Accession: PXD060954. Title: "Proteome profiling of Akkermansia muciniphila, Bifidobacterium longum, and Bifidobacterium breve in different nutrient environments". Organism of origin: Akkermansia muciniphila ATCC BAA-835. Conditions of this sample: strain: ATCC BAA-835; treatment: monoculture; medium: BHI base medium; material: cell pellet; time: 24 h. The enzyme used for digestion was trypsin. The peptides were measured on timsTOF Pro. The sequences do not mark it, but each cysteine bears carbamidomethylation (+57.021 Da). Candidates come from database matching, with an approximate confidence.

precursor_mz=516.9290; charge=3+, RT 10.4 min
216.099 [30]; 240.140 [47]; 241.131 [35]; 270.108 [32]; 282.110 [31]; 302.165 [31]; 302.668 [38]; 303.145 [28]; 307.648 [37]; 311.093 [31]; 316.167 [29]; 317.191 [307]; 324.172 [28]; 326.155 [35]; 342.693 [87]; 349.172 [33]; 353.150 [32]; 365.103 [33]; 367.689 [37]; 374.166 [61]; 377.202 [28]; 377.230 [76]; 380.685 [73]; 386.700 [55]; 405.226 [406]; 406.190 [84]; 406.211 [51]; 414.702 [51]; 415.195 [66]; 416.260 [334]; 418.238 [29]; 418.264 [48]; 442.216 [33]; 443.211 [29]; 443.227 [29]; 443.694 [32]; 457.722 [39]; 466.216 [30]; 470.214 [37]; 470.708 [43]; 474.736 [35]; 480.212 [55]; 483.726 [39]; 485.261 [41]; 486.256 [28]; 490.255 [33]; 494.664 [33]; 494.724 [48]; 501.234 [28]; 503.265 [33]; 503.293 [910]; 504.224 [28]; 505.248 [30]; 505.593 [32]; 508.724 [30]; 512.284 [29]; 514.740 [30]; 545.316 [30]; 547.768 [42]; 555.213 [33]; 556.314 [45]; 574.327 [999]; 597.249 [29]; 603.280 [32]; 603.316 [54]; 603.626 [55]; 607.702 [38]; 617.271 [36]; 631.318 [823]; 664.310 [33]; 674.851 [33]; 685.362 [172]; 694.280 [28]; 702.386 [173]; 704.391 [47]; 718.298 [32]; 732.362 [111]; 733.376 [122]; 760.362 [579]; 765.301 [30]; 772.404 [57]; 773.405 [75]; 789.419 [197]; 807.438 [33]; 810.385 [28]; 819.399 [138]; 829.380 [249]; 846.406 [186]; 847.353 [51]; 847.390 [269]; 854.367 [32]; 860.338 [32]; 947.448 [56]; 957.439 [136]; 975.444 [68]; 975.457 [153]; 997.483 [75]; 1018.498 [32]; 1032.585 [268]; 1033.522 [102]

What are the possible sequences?
TRFPEESQASVAAR - almost certain

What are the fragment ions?
y6+ = 574.327, y5+ = 503.293, b5+ = 631.318, b6+ = 760.362, b3+ = 405.226, y4+ = 416.260, y3+ = 317.191, b7+ = 847.390, b7-H2O+ = 829.380, y8+ = 789.419, y7+ = 702.386, y7-NH3+ = 685.362, b8+ = 975.457, a7+ = 819.399, b8-H2O+ = 957.439, a6+ = 732.362, y7-H2O++ = 342.693, a3+ = 377.230, b6++ = 380.685, b7-H2O++ = 415.195, int. SQAS = 374.166, y8-NH3+ = 772.404, y8-NH3++ = 386.700, y6-H2O+ = 556.314, b5-NH3++ = 307.648, b2-NH3+ = 241.131, b9-H2O++ = 514.740, int. SQ = 216.099, b5++ = 316.167

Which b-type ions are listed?
b3, b5, b6, b7 and b8.

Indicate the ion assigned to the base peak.
That's y6+ at m/z 574.327, in other words the last 6 residues (ASVAAR), charge 1+.